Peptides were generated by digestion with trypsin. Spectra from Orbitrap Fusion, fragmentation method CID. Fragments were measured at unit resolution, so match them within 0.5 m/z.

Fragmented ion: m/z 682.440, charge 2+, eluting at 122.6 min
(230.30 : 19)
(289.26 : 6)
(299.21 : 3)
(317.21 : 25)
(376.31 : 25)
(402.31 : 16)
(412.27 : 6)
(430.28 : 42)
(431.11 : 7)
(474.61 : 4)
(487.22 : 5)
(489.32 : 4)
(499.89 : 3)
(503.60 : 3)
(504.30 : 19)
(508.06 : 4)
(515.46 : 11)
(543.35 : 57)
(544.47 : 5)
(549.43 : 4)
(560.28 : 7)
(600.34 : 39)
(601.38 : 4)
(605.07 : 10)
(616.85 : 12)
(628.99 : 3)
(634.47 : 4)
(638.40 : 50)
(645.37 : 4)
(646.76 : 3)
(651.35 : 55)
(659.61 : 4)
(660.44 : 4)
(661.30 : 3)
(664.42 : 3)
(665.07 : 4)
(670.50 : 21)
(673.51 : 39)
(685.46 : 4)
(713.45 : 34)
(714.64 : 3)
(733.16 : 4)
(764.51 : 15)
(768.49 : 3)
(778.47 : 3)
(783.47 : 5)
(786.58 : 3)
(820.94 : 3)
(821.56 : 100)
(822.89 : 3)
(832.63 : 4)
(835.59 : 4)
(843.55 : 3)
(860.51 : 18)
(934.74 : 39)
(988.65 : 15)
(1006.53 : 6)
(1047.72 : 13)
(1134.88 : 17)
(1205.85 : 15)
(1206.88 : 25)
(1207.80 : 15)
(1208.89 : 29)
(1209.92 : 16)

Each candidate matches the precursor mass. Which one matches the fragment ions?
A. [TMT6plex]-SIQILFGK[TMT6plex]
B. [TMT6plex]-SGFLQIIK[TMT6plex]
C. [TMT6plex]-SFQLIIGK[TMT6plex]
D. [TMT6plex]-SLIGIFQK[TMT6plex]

Best fit: D

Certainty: 99%
Fragment ions:
ion	m/z
y1+	376.31
y2+	504.30
y3+	651.35
y4+	764.51
y5+	821.56
y6+	934.74
y7+	1047.72
b1+	317.21
b2+	430.28
b3+	543.35
b4+	600.34
b5+	713.45
b6+	860.51
b7+	988.65
y2-NH3+	487.22
y3-NH3+	634.47
b2-H2O+	412.27
b6-NH3+	843.55
a1+	289.26
a2+	402.31
a3+	515.46
a5+	685.46
a6+	832.63
parent-H2O++	673.51
b2+ 13C	431.11
b3+ 13C	544.47
b4+ 13C	601.38
b5+ 13C	714.64